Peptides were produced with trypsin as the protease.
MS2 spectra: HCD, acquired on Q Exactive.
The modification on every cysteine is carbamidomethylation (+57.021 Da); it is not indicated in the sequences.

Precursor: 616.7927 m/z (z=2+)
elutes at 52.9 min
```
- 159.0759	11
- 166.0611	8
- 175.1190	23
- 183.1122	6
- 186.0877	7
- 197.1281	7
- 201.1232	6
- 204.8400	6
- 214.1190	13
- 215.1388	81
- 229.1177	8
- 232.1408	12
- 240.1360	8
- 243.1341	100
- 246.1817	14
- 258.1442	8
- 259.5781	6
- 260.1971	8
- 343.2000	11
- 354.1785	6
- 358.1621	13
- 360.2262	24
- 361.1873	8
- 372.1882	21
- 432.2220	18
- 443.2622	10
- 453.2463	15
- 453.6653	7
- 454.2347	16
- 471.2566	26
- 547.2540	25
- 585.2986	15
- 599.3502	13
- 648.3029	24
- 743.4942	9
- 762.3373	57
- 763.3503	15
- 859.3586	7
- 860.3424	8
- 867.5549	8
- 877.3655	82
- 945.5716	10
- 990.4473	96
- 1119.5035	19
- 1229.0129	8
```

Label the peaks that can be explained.
b2+ (243.1341), y9+ (990.4473), y8+ (877.3655), a2+ (215.1388), y7+ (762.3373), y5+ (547.2540), y6+ (648.3029), y1+ (175.1190), y10+ (1119.5035), y4+ (432.2220), b5+ (585.2986), int(EID) (358.1621), y2+ (232.1408), int(ID) (229.1177), y8-NH3+ (860.3424), y3+ (361.1873), y8-H2O+ (859.3586), int(ID-CO) (201.1232)

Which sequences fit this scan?
1. IEIDNTDAEGR (prob. 0.99)

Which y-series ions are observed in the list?
y1, y2, y3, y4, y5, y6, y7, y8, y9 and y10.

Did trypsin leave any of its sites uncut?
Count: 0.

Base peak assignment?
The ion at m/z 243.1341 is b2+, corresponding to the first 2 residues (IE), charge 1+.